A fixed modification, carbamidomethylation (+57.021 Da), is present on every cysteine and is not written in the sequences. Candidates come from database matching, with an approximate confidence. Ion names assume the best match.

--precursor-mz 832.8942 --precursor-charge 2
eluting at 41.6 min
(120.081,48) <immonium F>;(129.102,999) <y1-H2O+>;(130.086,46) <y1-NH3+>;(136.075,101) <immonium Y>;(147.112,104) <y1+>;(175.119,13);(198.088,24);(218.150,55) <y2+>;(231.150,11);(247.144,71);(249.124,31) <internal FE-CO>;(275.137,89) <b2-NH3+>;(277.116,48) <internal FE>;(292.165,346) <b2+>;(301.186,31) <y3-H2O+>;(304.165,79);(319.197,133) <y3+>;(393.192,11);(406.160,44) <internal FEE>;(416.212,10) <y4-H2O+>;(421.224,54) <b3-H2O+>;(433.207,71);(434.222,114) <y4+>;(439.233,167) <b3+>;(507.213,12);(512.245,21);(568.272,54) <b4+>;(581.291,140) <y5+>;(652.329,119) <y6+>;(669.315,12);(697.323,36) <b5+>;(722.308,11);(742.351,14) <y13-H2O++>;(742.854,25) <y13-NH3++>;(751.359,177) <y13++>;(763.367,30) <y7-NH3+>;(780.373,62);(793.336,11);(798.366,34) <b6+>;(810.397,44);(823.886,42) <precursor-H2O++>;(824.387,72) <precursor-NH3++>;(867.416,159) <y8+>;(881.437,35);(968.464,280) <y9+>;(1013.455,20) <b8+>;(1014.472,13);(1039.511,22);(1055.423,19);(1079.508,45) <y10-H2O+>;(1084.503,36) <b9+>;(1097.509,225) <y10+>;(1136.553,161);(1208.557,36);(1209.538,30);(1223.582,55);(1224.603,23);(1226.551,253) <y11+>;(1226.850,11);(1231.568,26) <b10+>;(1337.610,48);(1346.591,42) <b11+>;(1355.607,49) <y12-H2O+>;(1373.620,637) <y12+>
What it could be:
1. YKFEETSQAFDTAK (0.99)
Explained intensity: 84% | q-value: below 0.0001 | Residues whose order the peaks leave open: S7-Q8
Probable co-eluting peptide: GTGLNSPASAGTAGEFTK [z=2] - 810.397 = y8+, 881.437 = y9+, 1136.553 = y12+, 1223.582 = y13+

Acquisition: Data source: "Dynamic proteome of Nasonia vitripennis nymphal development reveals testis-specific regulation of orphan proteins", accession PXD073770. The origin of the sample is Nasonia vitripennis. The digesting enzyme was trypsin. Acquired on Q Exactive HF.